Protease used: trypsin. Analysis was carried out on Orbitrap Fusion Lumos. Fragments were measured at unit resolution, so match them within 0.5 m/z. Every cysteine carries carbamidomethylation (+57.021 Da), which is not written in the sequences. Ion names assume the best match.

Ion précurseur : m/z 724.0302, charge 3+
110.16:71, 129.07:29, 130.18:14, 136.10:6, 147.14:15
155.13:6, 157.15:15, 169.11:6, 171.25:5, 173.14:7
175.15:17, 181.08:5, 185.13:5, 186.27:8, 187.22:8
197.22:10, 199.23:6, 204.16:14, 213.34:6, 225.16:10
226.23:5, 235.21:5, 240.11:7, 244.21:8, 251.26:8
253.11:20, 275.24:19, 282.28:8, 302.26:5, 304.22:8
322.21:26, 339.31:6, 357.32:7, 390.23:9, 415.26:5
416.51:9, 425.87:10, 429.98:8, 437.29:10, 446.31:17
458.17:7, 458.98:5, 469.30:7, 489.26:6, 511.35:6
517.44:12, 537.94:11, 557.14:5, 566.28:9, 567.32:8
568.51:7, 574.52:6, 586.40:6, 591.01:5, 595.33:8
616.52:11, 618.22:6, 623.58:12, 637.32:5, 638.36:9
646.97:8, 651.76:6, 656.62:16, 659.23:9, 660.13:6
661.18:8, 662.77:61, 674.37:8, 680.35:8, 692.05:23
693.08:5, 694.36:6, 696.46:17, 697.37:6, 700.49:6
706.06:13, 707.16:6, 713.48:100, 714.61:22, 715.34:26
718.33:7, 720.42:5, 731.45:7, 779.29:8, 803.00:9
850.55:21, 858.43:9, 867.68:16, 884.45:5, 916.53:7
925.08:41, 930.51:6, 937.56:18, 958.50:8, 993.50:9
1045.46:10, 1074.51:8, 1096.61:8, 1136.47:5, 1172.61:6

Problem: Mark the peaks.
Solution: y1 +R at 175.15; y5 at 517.44; y6 +V at 616.52; y7 +P at 713.48; y8 +H at 850.55; y9 +S at 937.56; y9^2 at 469.30; y10^2 +H at 537.94; y11^2 +W(+31.99) at 646.97; y14^2 +NVV at 803.00; y15^2 +E at 867.68; y16^2 +D at 925.08; y17^2 +H at 993.50; y17^3 at 662.77; b2 +AL at 185.13; b3 +H at 322.21; b4 +D at 437.29; b5 +E at 566.28; b6 +N at 680.35; b7^2 +V at 390.23; b9 +VW(+31.99) at 1096.61; b11^2 +HS at 661.18; y15-18^2 at 858.43; b3-18 at 304.22; a2 or y1-18 at 157.15; y12^2 or y7-17 at 696.46; immonium H at 110.16; y7 13C at 714.61

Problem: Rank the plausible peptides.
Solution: ALHDENVVW(+31.99)HSHPVTVAAR
Match probability: 90%
Also possible: -

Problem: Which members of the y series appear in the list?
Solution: y1, y5, y6, y7, y8, y9, y10, y11, y14, y15, y16 and y17.

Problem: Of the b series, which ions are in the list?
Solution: b2, b3, b4, b5, b6, b7, b9 and b11.

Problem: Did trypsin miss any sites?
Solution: None present.